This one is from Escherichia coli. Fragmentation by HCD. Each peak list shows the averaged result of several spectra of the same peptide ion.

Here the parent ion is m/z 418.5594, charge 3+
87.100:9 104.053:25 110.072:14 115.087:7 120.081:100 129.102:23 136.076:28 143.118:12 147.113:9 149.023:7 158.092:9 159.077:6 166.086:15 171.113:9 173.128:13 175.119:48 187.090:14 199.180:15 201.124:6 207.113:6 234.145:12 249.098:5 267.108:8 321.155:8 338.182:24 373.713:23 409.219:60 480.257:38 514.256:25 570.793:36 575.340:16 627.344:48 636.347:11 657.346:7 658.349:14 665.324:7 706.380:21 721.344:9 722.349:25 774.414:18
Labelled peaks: 175.12 [y1 +R], 338.18 [y2 +Y], 409.22 [y3 +A], 480.26 [y4 +A], 514.26 [y8++], 570.79 [y9++ +L], 627.34 [b5], 774.41 [b6 +F], 158.09 [y1-NH3], 321.16 [y2-NH3], 199.18 [a2], 120.08 [F immonium], 136.08 [Y immonium]
Rank 1: LLREDFAAYR
Reliability: 0.99
Modifications: none
Calculated mass: 1252.6564 Da
Intensity explained: 58%
Bonds covered: 7 of 9
Source protein: L-glyceraldehyde 3-phosphate reductase (gpr, Q46851)
Taxon: Escherichia coli
Order taken from the database: R3-D5